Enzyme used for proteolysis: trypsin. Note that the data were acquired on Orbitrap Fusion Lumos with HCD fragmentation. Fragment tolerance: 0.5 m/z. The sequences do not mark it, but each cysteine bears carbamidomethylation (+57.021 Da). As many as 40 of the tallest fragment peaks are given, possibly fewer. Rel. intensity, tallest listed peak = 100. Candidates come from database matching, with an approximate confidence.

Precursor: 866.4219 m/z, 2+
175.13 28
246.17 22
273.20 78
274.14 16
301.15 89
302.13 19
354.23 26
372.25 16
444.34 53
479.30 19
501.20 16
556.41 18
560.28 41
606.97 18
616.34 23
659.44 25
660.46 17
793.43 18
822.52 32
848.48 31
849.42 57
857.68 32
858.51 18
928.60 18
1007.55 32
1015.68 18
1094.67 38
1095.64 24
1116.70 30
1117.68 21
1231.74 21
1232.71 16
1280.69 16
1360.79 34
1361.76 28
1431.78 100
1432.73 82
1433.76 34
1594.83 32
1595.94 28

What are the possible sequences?
- HYAEDTSGLQSVPTAR	0.99

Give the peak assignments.
y1 at 175.13 | y2 at 246.17 | a2 at 273.20 | b2 at 301.15 | b3-H2O at 354.23 | b3 at 372.25 | y4 at 444.34 | b4 at 501.20 | b5 at 616.34 | precursor-H2O++ at 857.68 | y9 at 928.60 | y10 at 1015.68 | y11 at 1116.70 | y11 isotope at 1117.68 | y12 at 1231.74 | y12 isotope at 1232.71 | y13 at 1360.79 | y13 isotope at 1361.76 | y14 at 1431.78 | y14 isotope at 1432.73 | y15 at 1594.83 | y15 isotope at 1595.94

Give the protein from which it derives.
Uncharacterized protein (Tb07.10C21.590, Q582F9), residues 664 to 679.